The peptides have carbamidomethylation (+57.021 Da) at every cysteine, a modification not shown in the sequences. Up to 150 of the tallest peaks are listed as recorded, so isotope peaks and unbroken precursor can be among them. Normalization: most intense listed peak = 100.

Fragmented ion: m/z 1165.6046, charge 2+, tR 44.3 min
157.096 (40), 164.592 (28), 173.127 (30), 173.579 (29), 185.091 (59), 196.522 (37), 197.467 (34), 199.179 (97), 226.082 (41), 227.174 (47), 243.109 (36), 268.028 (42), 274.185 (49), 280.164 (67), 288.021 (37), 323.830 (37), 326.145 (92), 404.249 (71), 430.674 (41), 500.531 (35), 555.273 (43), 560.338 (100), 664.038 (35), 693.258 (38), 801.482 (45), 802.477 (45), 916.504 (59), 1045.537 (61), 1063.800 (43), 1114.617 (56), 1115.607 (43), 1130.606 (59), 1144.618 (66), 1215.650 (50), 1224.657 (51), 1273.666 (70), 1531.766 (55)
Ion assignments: 404.249 y4, 560.338 y6, 801.482 y8, 916.504 y9, 1045.537 y10, 1144.618 y11, 1273.666 y12, 227.174 b2, 1531.766 y14-NH3, 199.179 a2, 555.273 internal PSIEQ
What it could be: {"ILEPSIEQFEVEDLQGVSGLK": "fairly high, 90%"}
Modified residues: none; Elemental formula: C104H168N24O36; Calculated mass: 2329.2053 Da; Share of listed intensity explained: 38%; Backbone bonds with an ion: 8 of 20; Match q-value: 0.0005; Protein match: GAF domain-containing protein (Fjoh_4927, A5FA41); Position in protein: 741-761; Taxon: Flavobacterium johnsoniae; Precursor neutral mass: 2329.195 Da; Order taken from the database: E3-F9, L14-Q15, G16-V17, S18-K21

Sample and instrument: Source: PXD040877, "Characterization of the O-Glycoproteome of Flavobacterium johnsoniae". Biological source: Flavobacterium johnsoniae UW101. Experimental condition: strain: UW101; material: soluble fraction; extract: SDS-PAGE gel bands, trypsin digest. Protein digestion was performed with trypsin. Instrument of acquisition: Orbitrap Fusion Lumos.